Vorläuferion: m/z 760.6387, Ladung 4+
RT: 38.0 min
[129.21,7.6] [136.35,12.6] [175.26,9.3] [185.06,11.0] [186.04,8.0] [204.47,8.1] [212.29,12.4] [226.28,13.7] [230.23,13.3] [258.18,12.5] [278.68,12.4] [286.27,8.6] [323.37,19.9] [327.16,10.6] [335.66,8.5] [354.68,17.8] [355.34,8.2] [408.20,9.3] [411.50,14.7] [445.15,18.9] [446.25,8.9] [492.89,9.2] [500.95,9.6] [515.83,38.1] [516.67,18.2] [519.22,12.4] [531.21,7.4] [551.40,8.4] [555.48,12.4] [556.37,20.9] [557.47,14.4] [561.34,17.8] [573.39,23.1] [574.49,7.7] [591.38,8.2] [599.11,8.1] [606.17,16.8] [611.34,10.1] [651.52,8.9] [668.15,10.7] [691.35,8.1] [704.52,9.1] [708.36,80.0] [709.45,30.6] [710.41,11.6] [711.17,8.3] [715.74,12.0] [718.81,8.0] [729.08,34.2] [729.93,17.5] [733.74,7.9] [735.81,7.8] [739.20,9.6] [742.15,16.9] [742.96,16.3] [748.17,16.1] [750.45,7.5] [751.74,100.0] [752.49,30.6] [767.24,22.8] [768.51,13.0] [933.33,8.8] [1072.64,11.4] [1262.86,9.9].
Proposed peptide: QTSQQPAGPPAQQRPPPQGGPPQPGPGPQR at M+1 - 85%; alternatively something unlisted - 15%
Modifications: none
Chemical formula: C130H204N44O41
Theoretical neutral mass: 3037.5231 Da
Source protein: Synapsin-1 (Syn1, O88935)
Organism: Mus musculus
Neutral mass: 3038.526 Da (M+1 peak)
Matched peaks: 175.26 [y1], 230.23 [b2], 286.27 [y2-17], 445.15 [b4], 515.83 [y10^2+], 556.37 [b5-17], 573.39 [b5], 574.49 [b5 isotope], 611.34 [y6], 691.35 [y7-17], 708.36 [y7], 709.45 [y7 isotope], 715.74 [y21^3+], 733.74 [y15^2+], 933.33 [y9], 1072.64 [y21^2+]

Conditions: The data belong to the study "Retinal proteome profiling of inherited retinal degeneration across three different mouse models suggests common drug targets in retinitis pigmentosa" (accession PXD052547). Sampled organism(s): Mus musculus. The sample: material: retina; genotype: RhoP23H/WT heterozygous; health: retinitis pigmentosa model (autosomal dominant). Proteolytic enzyme: trypsin. The measurements used Orbitrap Fusion Lumos as the mass spectrometer and HCD for fragmentation. Low-resolution MS/MS; allow 0.5 m/z on fragment masses.